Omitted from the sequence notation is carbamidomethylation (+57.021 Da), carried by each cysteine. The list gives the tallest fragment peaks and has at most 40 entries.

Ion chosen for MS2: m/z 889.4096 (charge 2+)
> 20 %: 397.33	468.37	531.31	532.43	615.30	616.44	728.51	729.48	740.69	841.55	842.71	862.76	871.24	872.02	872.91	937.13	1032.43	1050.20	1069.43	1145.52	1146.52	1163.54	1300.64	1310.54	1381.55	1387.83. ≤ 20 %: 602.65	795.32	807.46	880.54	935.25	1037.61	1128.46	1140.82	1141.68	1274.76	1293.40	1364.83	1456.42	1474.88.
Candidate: (ac)-M(ox)NSSCADILLFASYK (80%) or something unlisted (20%)
Precursor neutral mass: 1776.805 Da
Labelled peaks: 397.33 y3; 468.37 y4; 615.30 y5; 616.44 y5 M+1; 728.51 y6; 729.48 y6 M+1; 795.32 y14²⁺; 841.55 y7; 842.71 y7 M+1; 880.54 precursor-H2O²⁺; 937.13 b8; 1032.43 b9-H2O; 1050.20 b9; 1069.43 y9; 1140.82 y10; 1145.52 b10-H2O; 1163.54 b10; 1293.40 b11-NH3; 1300.64 y11; 1310.54 b11; 1381.55 b12; 1387.83 y12; 1474.88 y13

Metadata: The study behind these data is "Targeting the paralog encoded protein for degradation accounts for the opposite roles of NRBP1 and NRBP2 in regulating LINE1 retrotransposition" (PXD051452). Sample source (organism): Homo sapiens. The sample: strain: MCF-7; material: cells; extract: immunoprecipitate, in-gel trypsin digest. The digest was prepared with trypsin. Fragment tolerance: 0.5 m/z.